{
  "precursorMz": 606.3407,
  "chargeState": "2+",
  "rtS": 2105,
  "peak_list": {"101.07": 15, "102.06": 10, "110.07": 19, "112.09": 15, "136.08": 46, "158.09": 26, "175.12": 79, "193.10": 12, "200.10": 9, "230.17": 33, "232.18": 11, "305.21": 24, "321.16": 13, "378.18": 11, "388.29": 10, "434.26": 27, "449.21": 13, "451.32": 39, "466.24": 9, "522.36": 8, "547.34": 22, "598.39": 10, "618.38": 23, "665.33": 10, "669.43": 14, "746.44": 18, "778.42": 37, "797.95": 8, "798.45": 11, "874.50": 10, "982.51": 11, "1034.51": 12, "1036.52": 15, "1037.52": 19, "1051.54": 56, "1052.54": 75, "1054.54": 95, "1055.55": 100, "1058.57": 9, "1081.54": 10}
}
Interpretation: (tmtpro)-ELAQAGYR (firm)
Mods: a TMTpro tag on the N-terminus | Monoisotopic mass: 1210.6631 Da | Mass error: +3.1 ppm | Bond coverage: 6 of 7 | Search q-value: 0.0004 | Stretches of unproven order: A5-G6
Identified fragments: 101.07 [immonium Q], 102.06 [immonium E], 112.09 [immonium R-NH3], 136.08 [immonium Y], 158.09 [y1-NH3], 175.12 [y1], 305.21 [tag ion], 321.16 [y2-NH3], 378.18 [y3-NH3], 434.26 [b1], 449.21 [y4-NH3], 466.24 [y4], 547.34 [b2], 618.38 [b3], 665.33 [y6], 746.44 [b4], 778.42 [y7], 874.50 [b6]

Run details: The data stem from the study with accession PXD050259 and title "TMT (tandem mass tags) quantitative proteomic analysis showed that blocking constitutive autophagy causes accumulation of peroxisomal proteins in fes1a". The sample comes from Arabidopsis thaliana. Nine-day-old seedlings were lysed in SDT buffer, digested with trypsin by FASP, and 100 µg peptides per sample were TMT-labelled. The pooled peptides were fractionated and analysed by LC-MS/MS on a Q Exactive HF. Sample details: material: seedlings; medium: MS solid medium. Enzyme used for proteolysis: trypsin. Precursors were fragmented using HCD; instrument: Q Exactive HF.